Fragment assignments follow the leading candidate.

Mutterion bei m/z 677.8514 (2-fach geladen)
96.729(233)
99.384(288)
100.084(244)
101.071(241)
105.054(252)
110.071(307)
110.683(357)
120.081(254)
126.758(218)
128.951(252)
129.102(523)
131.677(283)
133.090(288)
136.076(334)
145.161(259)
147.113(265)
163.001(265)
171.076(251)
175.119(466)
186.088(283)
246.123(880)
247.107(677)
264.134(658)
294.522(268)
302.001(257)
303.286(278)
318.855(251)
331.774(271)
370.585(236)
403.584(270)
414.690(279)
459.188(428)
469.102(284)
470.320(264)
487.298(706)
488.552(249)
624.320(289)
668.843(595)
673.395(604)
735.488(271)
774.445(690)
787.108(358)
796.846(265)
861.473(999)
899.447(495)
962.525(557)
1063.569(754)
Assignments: 175.119 (y1) | 487.298 (y4) | 673.395 (y6) | 774.445 (y7) | 861.473 (y8) | 962.525 (y9) | 1063.569 (y10) | 101.071 (a1) | 264.134 (a2) | 668.843 (p-H2O^2+) | 136.076 (imm Y)
Best candidate: QYTTSTSVALQR
Match confidence: 99%
Competing matches: none close
Modified residues: none
Chemical formula: C57H95N17O21
Calculated mass: 1353.6888 Da
Share of listed intensity explained: 37%
Bond coverage: 7 of 11
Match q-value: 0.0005
Observed mass: 1353.688 Da
Order not shown by the fragments: Q1-Y2, S7-V8, A9-Q11

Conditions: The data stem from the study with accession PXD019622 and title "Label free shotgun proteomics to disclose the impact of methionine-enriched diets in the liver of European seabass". The sample was sourced from Dicentrarchus labrax. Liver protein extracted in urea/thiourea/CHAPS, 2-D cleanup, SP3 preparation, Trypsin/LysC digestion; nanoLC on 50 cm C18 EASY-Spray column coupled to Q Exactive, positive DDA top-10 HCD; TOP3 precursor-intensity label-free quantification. Experimental condition: material: liver; time: 85 days of feeding. Proteins were cut into peptides with trypsin. Source instrument: Q Exactive.